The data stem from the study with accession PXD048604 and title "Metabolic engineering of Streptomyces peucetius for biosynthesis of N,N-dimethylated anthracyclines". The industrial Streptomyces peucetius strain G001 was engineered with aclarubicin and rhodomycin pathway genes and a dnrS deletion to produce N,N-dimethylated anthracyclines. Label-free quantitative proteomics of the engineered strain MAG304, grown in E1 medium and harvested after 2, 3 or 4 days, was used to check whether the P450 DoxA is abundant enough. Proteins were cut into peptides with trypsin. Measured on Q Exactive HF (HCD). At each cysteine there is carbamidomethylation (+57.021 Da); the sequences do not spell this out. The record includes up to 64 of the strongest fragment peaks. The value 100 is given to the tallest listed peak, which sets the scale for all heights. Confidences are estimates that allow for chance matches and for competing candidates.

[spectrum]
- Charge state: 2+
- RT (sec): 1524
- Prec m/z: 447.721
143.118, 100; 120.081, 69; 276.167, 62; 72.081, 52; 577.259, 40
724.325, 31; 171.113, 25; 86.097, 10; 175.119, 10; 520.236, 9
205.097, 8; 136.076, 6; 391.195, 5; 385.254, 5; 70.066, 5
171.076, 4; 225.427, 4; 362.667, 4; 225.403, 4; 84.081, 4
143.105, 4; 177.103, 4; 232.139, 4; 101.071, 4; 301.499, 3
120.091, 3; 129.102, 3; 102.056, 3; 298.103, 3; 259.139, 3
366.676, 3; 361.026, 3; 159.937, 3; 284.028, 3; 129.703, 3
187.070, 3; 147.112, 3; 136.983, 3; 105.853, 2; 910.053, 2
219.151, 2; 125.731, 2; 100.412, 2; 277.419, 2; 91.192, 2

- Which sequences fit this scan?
  AVFGEDTR (prob. 0.99)

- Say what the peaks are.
  72.08 → imm. V
102.06 → imm. E
120.08 → imm. F
143.12 → a2+
171.11 → b2+
175.12 → y1+
177.10 → internal FG-CO
187.07 → internal GE
205.10 → internal FG
259.14 → y2-NH3+
276.17 → y2+
362.67 → y6++
391.20 → y3+
520.24 → y4+
577.26 → y5+
724.33 → y6+

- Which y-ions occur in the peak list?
  y1, y2, y3, y4, y5 and y6.

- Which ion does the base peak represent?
  What appears at m/z 143.118 is a2+, namely the first 2 residues (AV), charge 1+, minus CO.